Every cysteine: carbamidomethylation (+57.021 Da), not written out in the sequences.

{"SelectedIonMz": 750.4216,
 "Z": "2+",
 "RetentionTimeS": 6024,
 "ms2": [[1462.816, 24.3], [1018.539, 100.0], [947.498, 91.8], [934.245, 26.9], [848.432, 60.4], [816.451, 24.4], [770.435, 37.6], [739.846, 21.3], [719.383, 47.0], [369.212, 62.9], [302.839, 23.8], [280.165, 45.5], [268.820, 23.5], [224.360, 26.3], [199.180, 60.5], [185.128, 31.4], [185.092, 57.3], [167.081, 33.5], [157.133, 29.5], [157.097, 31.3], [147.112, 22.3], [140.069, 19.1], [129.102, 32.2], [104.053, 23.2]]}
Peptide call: IAPSIAVESVSDALK (99%)
PTMs: none
Elemental formula: C66H114N16O23
Protein match: Carbamoyl-phosphate synthase [ammonia], mitochondrial (CPS1, A0A671W8B0)
Residues: 562-576
Protein's organism: Sparus aurata
Marked peaks: y10 = 1018.539; y9 = 947.498; b4 = 369.212; y8 = 848.432; int PS = 185.092; int PS-18 = 167.081; y1-18 = 129.102; b2 = 185.128; int PS-28 = 157.097; a2 = 157.133; y1 = 147.112

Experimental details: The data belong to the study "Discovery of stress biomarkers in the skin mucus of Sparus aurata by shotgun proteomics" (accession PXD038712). Taxon: Sparus aurata. Digestion protease: trypsin. For these measurements the instrument was Q Exactive.